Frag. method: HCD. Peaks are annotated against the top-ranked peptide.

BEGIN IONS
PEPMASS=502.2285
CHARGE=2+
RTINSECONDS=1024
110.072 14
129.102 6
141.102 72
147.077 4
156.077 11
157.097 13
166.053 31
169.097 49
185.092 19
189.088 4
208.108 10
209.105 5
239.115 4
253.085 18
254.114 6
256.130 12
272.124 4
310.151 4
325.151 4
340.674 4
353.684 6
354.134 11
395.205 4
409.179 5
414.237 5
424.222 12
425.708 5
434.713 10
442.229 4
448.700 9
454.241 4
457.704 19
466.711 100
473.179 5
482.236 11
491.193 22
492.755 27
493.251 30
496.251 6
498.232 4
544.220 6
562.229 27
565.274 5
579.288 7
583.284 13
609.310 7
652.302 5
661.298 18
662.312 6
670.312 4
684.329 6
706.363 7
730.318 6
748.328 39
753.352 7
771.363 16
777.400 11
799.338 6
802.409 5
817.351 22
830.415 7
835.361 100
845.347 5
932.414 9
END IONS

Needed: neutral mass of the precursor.
In daltons, 1002.442, from (m/z − 1.00728) × 2.

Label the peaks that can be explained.
166.053 → y1 +M(ox)
253.085 → y2 +S
354.134 → y3 +T
491.193 → y4 +H
562.229 → y5 +A
661.298 → y6 +V
748.328 → y7 +S
835.361 → y8 +S
932.414 → y9 +P
466.711 → y9^2+
169.097 → b2 +AP
256.130 → b3 +S
442.229 → b5 +SV
189.088 → y2-CH4SO
473.179 → y4-H2O
498.232 → y5-CH4SO
544.220 → y5-H2O
684.329 → y7-CH4SO
730.318 → y7-H2O
771.363 → y8-CH4SO
817.351 → y8-H2O
409.179 → y8-H2O^2+
434.713 → y9-CH4SO^2+
457.704 → y9-H2O^2+
325.151 → b4-H2O
424.222 → b5-H2O
141.102 → a2
414.237 → a5
157.097 → internal-PS-CO
185.092 → internal-PS
209.105 → internal-AH
239.115 → internal-HT
254.114 → internal-PSS-H2O
272.124 → internal-PSS
310.151 → internal-AHT
395.205 → internal-SVAH
579.288 → internal-PSSVAH
110.072 → Imm-H

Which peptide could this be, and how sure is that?
APSSVAHTSM(ox)
Confidence in the match: 90%